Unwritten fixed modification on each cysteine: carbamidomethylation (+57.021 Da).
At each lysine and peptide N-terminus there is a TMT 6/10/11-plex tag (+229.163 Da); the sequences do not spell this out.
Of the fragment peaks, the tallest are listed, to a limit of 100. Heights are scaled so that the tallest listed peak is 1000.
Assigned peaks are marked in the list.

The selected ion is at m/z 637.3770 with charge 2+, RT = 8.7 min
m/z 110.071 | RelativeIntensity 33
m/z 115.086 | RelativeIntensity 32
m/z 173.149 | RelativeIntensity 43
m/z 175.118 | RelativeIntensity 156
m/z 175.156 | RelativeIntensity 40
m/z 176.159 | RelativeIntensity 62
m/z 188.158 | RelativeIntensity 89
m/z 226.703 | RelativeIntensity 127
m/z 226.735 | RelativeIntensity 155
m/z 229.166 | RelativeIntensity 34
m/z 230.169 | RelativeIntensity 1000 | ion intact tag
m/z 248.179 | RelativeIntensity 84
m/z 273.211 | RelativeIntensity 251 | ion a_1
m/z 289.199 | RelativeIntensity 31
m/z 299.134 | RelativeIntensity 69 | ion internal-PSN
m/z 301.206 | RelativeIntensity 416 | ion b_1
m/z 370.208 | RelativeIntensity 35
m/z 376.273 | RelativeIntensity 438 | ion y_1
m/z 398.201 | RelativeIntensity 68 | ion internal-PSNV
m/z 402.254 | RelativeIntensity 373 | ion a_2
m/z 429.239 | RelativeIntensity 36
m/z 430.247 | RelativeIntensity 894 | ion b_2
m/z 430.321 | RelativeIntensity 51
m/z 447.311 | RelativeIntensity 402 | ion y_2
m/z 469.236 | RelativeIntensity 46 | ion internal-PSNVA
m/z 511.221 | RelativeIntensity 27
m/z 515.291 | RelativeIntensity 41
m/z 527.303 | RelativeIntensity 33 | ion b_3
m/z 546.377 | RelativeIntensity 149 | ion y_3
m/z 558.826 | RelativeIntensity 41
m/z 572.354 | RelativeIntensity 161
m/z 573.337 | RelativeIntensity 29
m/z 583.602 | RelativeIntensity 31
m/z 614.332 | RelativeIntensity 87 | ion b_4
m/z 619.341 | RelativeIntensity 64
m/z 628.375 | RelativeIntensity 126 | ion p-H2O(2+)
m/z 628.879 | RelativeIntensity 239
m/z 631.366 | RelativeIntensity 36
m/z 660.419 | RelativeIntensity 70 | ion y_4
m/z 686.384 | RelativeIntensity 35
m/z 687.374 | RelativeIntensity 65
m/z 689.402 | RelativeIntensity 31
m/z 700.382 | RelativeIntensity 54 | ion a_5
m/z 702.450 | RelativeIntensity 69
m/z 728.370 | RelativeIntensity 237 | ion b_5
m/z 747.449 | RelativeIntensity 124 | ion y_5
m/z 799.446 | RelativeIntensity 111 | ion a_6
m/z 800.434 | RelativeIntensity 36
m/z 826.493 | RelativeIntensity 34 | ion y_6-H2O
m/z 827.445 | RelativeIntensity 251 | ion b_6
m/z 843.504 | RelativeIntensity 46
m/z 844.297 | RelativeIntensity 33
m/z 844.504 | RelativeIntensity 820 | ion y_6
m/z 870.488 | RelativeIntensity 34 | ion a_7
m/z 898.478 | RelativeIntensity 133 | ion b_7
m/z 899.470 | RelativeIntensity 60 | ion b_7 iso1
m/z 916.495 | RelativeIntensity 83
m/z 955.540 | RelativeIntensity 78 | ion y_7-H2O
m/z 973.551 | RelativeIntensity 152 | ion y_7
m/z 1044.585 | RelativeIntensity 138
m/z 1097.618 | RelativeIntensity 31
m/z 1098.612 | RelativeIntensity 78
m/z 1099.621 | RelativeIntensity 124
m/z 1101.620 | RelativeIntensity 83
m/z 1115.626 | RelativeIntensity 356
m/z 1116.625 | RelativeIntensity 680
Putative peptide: AEPSNVAK
Confidence: high
Alternatives: nothing close
Mods: only the fixed ones | Elemental formula: C50[13C]8H98N12[15N]2O17 | Calculated mass: 1272.7443 Da | Share of listed intensity explained: 65% | Cleavages seen: 7 of 7 | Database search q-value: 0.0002 | Precursor neutral mass: 1272.739 Da | Order not shown by the fragments: none

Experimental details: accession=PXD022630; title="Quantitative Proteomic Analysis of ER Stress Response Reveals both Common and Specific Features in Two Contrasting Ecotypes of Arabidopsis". Organism(s): Arabidopsis thaliana. The sample: material: whole seedlings. Proteolytic enzyme: trypsin. Instrument: Q Exactive (fragmentation by HCD).